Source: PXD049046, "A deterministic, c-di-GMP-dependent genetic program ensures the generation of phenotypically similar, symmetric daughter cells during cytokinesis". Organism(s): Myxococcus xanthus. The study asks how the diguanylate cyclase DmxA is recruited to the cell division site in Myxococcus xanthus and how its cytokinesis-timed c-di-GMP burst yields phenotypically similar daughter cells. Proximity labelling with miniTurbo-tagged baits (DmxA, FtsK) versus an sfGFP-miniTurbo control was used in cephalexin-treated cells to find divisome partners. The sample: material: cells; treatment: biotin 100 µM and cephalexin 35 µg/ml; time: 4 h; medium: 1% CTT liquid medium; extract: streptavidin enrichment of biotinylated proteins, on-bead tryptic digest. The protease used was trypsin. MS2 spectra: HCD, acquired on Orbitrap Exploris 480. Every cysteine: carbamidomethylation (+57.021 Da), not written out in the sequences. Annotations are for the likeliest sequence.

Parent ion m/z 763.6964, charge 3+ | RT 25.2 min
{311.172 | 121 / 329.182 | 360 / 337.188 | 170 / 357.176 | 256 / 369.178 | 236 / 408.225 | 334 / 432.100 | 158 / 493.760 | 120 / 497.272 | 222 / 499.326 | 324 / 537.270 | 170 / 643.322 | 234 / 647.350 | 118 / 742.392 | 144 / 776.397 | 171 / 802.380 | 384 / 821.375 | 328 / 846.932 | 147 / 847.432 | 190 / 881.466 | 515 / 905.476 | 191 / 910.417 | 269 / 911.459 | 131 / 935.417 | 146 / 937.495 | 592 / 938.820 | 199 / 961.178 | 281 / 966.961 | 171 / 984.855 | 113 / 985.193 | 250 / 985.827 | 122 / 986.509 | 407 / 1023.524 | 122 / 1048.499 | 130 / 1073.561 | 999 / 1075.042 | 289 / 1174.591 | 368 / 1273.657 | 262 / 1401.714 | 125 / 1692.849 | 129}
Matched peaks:
- y7, 821.375
- y8 +N, 935.417
- y9 +L, 1048.499
- y14(2+), 802.380
- y16(2+) +TD, 910.417
- y17(2+) +I, 966.961
- b4, 357.176
- a4, 329.182
Putative peptide: AGDIITDPDTEILNPGHHICT
ID confidence: good, 90%
Elemental formula: C97H153N27O35S | Calculated monoisotopic mass: 2288.0743 Da | Error: -3.0 ppm | Matched intensity: 20% | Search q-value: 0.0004 | Protein's organism: Myxococcus xanthus